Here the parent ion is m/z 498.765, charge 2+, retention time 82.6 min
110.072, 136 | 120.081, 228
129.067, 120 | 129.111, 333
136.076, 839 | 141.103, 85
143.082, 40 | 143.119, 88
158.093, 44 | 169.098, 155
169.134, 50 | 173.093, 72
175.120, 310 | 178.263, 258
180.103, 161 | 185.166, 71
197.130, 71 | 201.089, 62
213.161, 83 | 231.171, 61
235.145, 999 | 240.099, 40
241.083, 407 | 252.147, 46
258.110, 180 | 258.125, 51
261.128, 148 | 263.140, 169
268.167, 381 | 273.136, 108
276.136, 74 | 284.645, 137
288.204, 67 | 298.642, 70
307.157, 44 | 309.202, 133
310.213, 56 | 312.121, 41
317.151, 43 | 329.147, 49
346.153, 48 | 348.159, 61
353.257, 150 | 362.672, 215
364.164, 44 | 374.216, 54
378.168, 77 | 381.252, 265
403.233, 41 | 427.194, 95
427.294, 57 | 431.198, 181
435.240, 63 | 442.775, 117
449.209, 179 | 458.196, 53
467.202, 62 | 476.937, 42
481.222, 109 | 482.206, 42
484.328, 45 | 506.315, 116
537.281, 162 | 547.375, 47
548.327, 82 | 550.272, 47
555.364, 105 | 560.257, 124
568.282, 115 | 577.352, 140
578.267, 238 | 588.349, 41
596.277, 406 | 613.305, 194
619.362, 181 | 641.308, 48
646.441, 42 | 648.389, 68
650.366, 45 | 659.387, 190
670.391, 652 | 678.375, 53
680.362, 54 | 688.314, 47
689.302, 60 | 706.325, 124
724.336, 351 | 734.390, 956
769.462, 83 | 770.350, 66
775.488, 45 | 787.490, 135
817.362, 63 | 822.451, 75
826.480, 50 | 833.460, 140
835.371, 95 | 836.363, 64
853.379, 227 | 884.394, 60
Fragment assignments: 175.120 y1 +R; 288.204 y2 +I; 435.240 y3 +M[+15.9949]; 548.327 y4 +I; 619.362 y5 +A; 734.390 y6 +D; 833.460 y7 +V; 263.140 b2 +YV; 378.168 b3 +D; 449.209 b4 +A; 158.093 y1-NH3; 484.328 y4-CH4SO; 555.364 y5-CH4SO; 670.391 y6-CH4SO; 769.462 y7-CH4SO; 431.198 b4-H2O; 235.145 a2; 136.076 immonium Y
Candidates, best first:
* YVDAIM[+15.9949]IR: 99%
Theoretical neutral mass: 995.5110 Da; Matched intensity: 36%; Species: Rhizobium etli; Order not shown by the fragments: none

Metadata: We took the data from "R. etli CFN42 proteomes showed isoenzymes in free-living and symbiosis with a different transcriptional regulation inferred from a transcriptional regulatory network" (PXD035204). The sample analysed here came from Rhizobium etli CFN 42. For digestion, trypsin was used. Instrument = LTQ; fragmentation = HCD.